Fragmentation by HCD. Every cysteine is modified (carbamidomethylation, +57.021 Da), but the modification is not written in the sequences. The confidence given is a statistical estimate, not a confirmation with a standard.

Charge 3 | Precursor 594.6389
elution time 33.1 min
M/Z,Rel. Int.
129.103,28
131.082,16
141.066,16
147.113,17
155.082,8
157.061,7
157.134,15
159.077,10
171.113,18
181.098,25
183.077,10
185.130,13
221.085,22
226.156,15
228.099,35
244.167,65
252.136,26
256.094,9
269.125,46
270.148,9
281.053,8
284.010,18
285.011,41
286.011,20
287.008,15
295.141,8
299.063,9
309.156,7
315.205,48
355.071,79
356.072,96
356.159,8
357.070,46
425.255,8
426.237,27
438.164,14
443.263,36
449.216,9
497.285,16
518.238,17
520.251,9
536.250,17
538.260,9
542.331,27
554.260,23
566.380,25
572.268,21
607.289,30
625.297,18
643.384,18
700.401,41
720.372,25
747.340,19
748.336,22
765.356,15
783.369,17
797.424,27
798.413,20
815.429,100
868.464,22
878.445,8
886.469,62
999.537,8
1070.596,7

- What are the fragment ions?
  129.10 -> y1-H2O, 131.08 -> a2, 141.07 -> b2-H2O, 147.11 -> y1, 155.08 -> internal PG, 157.13 -> internal AL-CO, 159.08 -> b2, 185.13 -> internal AL, 226.16 -> y2-H2O, 228.10 -> b3-H2O, 244.17 -> y2, 252.14 -> internal PTA-H2O, 269.13 -> internal PGN, 270.15 -> internal PTA, 315.21 -> y3, 356.16 -> internal SPGN, 425.26 -> y4-H2O, 426.24 -> y4-NH3, 443.26 -> y4, 542.33 -> y5, 643.38 -> y6, 700.40 -> y7, 720.37 -> y15++, 765.36 -> b9-H2O, 783.37 -> b9, 797.42 -> y8-H2O, 798.41 -> y8-NH3, 815.43 -> y8, 868.46 -> y9-H2O, 878.45 -> b10-H2O, 886.47 -> y9, 999.54 -> y10, 1070.60 -> y11

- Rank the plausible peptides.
  ASSPGNPTALAN[Deamidated]GTVQAPK
Assignment confidence: very high, 99%

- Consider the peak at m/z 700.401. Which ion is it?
  The ion y7 accounts for m/z 700.401: the last 7 residues (GTVQAPK), charge 1+.